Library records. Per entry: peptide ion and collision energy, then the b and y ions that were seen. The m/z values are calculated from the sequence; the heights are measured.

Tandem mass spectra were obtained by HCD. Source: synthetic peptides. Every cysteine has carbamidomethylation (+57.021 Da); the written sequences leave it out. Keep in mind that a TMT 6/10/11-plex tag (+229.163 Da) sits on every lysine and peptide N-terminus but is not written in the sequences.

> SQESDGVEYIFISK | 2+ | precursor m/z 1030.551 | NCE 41
317.202 41 b(1)
376.276 47 y(1)
445.261 33 b(2)
463.308 82 y(2)
574.303 41 b(3)
576.392 40 y(3)
661.335 19 b(4)
723.460 48 y(4)
776.362 100 b(5)
833.384 60 b(6)
836.544 17 y(5)
932.452 43 b(7)
999.608 16 y(6)
1061.495 94 b(8)
1128.650 9 y(7)
1224.558 56 b(9)
1284.740 10 y(9)
1337.642 24 b(10)
1484.711 11 b(11)
1597.795 2 b(12)

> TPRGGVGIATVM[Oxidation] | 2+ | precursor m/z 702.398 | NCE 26
166.053 27 y(1)
265.122 14 y(2)
331.218 12 b(1)
366.169 6 y(3)
437.206 5 y(4)
484.298 5 b(8)²⁺
519.817 11 b(9)²⁺
570.340 54 b(10)²⁺
584.372 2 b(3)
619.875 100 b(11)²⁺
797.483 4 b(6)
967.589 11 b(8)
1038.626 24 b(9)
1073.577 20 y(11)
1139.673 25 b(10)
1238.742 17 b(11)

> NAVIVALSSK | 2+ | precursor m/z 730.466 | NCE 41
344.213 49 b(1)
376.276 30 y(1)
415.250 87 b(2)
463.308 20 y(2)
514.319 100 b(3)
523.345 3 y(8)²⁺
550.340 30 y(3)
627.403 62 b(4)
663.424 21 y(4)
726.471 33 b(5)
734.461 32 y(5)
797.508 25 b(6)
833.529 18 y(6)
910.592 7 b(7)
946.613 14 y(7)
997.624 3 b(8)
1045.682 6 y(8)
1116.719 4 y(9)

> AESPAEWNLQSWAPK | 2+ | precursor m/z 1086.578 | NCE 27
301.207 6 b(1)
376.276 8 y(1)
430.250 16 b(2)
473.328 100 y(2)
517.282 20 b(3)
544.366 28 y(3)
685.372 4 b(5)
730.445 10 y(4)
814.414 16 b(6)
817.477 14 y(5)
828.441 3 y(12)²⁺
945.536 7 y(6)
1000.494 6 b(7)
1114.537 8 b(8)
1172.662 6 y(8)
1227.621 6 b(9)
1355.679 7 b(10)
1358.742 6 y(9)
1442.711 3 b(11)
1487.784 2 y(10)
1628.791 5 b(12)
1655.874 3 y(12)
1699.828 11 b(13)
1742.906 3 y(13)